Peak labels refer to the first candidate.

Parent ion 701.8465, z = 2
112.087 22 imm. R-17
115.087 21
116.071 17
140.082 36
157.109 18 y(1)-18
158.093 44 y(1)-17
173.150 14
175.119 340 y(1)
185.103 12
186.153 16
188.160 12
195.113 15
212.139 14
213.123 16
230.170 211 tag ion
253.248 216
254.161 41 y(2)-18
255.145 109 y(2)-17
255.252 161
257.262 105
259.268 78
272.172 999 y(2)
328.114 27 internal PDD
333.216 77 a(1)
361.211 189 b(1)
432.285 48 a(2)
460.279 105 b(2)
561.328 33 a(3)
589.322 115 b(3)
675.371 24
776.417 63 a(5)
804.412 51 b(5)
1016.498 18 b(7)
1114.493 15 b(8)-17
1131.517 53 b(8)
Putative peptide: (+229.16)-MVENTPDDPR [0.99]
Modifications: a TMT 6/10/11-plex tag on the N-terminus
Formula: C55[13C]4H96N15[15N]O21S
Theoretical neutral mass: 1401.6761 Da
Source protein: UDP-glucuronate decarboxylase (KIW84_057832, A0A9D4X711)
Location: 295-304
Taxon: Pisum sativum
Precursor neutral mass: 1401.678 Da

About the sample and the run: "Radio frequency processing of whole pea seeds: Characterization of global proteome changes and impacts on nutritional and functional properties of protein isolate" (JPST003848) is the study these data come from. Sample from Lathyrus oleraceus subsp. oleraceus. Sample conditions: material: seed protein isolate. Protease: trypsin. Instrument for these spectra: Q Exactive.